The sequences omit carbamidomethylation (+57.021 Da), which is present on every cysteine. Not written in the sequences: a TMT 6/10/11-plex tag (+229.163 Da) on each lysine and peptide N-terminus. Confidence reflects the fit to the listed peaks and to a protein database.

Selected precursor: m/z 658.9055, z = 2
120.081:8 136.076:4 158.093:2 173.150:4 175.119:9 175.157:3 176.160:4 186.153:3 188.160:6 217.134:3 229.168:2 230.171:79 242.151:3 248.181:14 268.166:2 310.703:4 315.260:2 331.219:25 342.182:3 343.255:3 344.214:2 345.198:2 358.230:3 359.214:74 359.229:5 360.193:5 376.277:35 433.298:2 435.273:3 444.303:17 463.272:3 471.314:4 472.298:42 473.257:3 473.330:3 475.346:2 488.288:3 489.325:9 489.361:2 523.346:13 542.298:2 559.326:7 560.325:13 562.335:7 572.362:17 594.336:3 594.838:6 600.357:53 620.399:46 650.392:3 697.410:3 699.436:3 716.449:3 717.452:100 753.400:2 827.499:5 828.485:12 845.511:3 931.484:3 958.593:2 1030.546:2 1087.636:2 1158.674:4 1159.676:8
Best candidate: EIQPPFK
Conf.: 90%
PTMs: only the fixed ones
Formula: C57[13C]8H103N11[15N]2O15
Matched intensity: 75%
Backbone bonds with an ion: 6 of 6
Measured neutral mass: 1315.796 Da
Interpreted peaks:
imm(F): 120.081
whole tag: 230.171
internal IQ: 242.151
a1: 331.219
internal PPF: 342.182
b1: 359.214
y4^2+: 359.229
y1: 376.277
a2: 444.303
b2: 472.298
y2: 523.346
a3: 572.362
b3: 600.357
y3: 620.399
p-NH3^2+: 650.392
b4: 697.410
y4: 717.452
y5-NH3: 828.485
y5: 845.511
y6: 958.593

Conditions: The sample analysed here came from Mus musculus. Enzyme: trypsin. The spectra were recorded on Orbitrap Fusion Lumos.